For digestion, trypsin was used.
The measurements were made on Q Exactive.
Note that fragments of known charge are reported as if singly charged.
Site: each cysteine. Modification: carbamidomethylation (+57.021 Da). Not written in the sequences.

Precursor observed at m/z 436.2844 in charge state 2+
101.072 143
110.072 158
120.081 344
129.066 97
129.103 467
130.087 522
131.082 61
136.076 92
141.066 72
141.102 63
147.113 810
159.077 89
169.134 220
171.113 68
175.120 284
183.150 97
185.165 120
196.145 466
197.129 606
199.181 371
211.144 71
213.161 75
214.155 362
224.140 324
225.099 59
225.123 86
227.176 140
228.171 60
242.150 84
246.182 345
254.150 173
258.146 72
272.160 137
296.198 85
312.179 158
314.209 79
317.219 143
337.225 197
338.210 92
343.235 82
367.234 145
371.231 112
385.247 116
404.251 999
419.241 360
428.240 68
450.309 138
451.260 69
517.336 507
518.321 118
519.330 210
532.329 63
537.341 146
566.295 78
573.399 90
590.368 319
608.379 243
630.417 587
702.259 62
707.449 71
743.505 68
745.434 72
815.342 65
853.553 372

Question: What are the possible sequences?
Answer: QLLISAVK
How sure: very strong
Alternative assignments: none

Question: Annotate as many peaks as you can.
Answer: a1 = 101.072; y1-H2O = 129.103; y1-NH3 = 130.087; int SA-CO = 131.082; int SA-H2O = 141.066; y1 = 147.113; int SA = 159.077; int AV = 171.113; int LL-CO = 199.181; a2 = 214.155; b2-H2O = 224.140; b2-NH3 = 225.123; int LL = 227.176; y2-H2O = 228.171; b2 = 242.150; y2 = 246.182; int ISA-H2O = 254.150; int SAV = 258.146; int ISA = 272.160; int LIS-H2O = 296.198; int LIS = 314.209; y3 = 317.219; b3-H2O = 337.225; b3-NH3 = 338.210; int ISAV = 371.231; int LISA = 385.247; y4 = 404.251; b4-H2O = 450.309; y5 = 517.336; b5-H2O = 537.341; b6-H2O = 608.379; y6 = 630.417; b7-H2O = 707.449; y7 = 743.505

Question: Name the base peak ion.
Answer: The annotation at m/z 404.251 is y4, which stands for the last 4 residues (SAVK), charge 1+.

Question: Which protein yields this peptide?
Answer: Ribonuclease P protein subunit p14 (RPP14, O95059), residues 42 to 49.